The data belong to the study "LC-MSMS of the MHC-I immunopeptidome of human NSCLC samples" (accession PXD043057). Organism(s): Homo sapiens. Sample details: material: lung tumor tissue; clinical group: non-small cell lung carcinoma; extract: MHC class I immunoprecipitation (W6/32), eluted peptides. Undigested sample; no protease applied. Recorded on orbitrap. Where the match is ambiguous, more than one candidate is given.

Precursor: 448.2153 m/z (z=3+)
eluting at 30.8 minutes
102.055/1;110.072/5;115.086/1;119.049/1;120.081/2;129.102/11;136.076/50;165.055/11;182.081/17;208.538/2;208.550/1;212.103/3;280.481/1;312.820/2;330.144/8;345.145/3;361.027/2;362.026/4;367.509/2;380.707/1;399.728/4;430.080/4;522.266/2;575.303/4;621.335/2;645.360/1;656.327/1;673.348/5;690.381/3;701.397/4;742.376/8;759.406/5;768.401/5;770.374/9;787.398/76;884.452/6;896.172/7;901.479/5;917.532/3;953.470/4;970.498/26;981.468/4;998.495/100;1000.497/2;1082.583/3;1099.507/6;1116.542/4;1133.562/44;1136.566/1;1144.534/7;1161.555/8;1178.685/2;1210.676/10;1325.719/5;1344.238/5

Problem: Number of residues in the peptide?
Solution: Its length is 10 residues.

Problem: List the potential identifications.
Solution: RRMTQNPNYY
Chance of being right: 99%

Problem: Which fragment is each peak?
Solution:
ion	m/z
y1	182.081
y2	345.145
b6	787.398
b7	884.452
b8	998.495
b9	1161.555
b5-NH3	656.327
b6-NH3	770.374
b8-NH3	981.468
b9-NH3	1144.534
a6	759.406
a8	970.498
a9	1133.562
int NP	212.103
Y immonium	136.076

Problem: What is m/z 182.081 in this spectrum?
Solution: The peak at m/z 182.081 comes from y1, that is, the last residue (Y), charge 1+.

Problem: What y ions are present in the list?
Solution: y1 and y2.

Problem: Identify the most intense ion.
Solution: The identity of the m/z 998.495 peak is b8: the first 8 residues (RRMTQNPN), charge 1+.

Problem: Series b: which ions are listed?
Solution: b6, b7, b8 and b9.